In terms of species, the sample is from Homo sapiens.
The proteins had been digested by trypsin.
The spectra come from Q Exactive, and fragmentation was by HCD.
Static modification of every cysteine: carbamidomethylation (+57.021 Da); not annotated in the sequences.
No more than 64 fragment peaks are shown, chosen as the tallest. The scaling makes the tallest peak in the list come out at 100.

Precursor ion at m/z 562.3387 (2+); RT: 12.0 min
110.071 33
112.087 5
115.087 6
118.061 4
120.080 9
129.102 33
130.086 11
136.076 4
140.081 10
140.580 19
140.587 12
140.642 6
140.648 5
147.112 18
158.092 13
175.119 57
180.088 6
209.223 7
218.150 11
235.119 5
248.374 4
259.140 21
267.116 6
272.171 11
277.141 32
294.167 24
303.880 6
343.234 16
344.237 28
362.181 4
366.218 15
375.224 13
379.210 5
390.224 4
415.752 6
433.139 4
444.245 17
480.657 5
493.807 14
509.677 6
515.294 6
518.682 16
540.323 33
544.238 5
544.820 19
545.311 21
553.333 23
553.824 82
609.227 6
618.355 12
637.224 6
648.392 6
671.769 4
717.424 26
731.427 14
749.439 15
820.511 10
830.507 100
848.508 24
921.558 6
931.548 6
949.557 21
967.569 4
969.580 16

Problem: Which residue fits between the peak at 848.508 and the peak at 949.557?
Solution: Gap: 101.049 | Match: threonine (T) | Residue mass: 101.048

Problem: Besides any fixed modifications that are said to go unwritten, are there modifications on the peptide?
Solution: No modifications to list.

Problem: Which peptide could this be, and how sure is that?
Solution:
* HRLVAATVTR (prob. 99%)

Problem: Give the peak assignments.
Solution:
110.071 → imm(H)
112.087 → imm(R-NH3)
158.092 → y1-NH3
175.119 → y1
259.140 → y2-NH3
277.141 → b2-NH3
294.167 → b2
366.218 → b7-H2O²⁺
375.224 → b7²⁺
390.224 → b3-NH3
493.807 → y9²⁺
553.333 → precursor-H2O²⁺
553.824 → precursor-NH3²⁺
618.355 → y6
648.392 → b6
717.424 → y7
731.427 → b7-H2O
749.439 → b7
820.511 → a8
830.507 → y8
848.508 → b8
921.558 → a9
931.548 → b9-H2O
949.557 → b9
969.580 → y9-NH3